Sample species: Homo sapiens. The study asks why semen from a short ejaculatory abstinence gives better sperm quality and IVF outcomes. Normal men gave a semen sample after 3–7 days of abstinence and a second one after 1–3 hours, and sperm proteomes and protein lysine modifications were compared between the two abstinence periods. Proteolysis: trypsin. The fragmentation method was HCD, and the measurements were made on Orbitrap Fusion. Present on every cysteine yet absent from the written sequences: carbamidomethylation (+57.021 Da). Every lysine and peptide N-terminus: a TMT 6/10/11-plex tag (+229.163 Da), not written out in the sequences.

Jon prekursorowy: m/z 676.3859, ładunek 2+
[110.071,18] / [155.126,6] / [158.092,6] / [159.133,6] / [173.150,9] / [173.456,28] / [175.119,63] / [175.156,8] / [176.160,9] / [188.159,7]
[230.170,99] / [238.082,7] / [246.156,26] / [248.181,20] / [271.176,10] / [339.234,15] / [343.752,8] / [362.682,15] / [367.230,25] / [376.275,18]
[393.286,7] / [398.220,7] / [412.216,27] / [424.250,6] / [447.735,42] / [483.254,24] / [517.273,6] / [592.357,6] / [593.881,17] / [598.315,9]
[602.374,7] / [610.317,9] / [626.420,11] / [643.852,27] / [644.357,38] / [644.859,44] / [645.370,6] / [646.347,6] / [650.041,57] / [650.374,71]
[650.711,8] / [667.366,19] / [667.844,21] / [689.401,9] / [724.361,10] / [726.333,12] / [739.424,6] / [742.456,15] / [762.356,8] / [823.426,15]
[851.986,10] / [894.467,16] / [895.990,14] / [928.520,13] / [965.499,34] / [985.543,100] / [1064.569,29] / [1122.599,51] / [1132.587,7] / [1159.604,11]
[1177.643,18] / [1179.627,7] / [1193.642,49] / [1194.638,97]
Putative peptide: HGGENVAAVLR
How sure: 99%
Chemical formula: C55[13C]4H99N18[15N]O17 | Calculated mass: 1350.7571 Da | Precursor mass error: +0.1 ppm | Explained intensity: 43% | Bond coverage: 9 of 10 | Source protein: 2-hydroxyacyl-CoA lyase 2 (ILVBL, A1L0T0) | Location: 53-63 | Organism: Homo sapiens | Observed mass: 1350.757 Da | Order not fixed by the main ion series: G3-E4
Identified fragments: 110.071 H immonium, 158.092 y(1)-NH3, 175.119 y(1), 230.170 intact tag, 271.176 y(2)-NH3, 339.234 a(1), 362.682 b(5)(2+), 367.230 b(1), 412.216 b(6)(2+), 424.250 b(2), 447.735 b(7)(2+), 483.254 b(8)(2+), 610.317 b(4), 724.361 b(5), 742.456 y(7), 823.426 b(6), 894.467 b(7), 928.520 y(9), 965.499 b(8), 985.543 y(10), 1064.569 b(9), 1177.643 b(10)